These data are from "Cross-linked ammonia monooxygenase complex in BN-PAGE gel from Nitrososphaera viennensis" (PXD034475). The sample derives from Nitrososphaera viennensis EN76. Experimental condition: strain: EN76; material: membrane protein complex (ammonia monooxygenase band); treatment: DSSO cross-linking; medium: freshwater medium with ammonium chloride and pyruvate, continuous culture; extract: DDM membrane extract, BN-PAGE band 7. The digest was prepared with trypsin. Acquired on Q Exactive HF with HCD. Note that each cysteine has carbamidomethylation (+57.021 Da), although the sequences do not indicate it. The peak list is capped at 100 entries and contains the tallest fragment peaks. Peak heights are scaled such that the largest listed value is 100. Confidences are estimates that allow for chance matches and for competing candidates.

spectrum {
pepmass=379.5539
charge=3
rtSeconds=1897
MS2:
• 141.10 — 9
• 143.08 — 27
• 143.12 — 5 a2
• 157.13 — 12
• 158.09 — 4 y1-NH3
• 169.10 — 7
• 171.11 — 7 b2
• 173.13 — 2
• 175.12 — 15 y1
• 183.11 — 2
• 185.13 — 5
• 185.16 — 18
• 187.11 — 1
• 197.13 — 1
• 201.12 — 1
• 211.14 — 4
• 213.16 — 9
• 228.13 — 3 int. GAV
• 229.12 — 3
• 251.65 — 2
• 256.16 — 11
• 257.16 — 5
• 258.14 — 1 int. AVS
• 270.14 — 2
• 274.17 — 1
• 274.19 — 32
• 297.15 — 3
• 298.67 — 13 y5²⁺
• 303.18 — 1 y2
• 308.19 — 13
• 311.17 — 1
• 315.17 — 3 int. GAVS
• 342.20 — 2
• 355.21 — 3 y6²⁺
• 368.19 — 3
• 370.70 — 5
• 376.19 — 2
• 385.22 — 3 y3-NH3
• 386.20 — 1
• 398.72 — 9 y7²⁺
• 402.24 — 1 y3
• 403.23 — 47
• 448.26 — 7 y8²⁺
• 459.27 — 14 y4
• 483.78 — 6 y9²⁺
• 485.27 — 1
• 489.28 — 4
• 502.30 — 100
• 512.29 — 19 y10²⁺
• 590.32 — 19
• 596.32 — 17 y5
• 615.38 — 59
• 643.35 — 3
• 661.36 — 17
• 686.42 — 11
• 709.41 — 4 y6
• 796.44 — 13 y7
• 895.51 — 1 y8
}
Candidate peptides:
  LGAVSIHGVQR: almost certain
Chemical formula: C49H85N17O14; Monoisotopic mass: 1135.6462 Da; Share of listed intensity explained: 25%; Bond coverage: 10 of 10; Protein: Mannosyl-3-phosphoglycerate synthase (mngA, A0A060HDM7); Protein's organism: Nitrososphaera viennensis; Measured neutral mass: 1135.640 Da; Residues the ladder does not order: none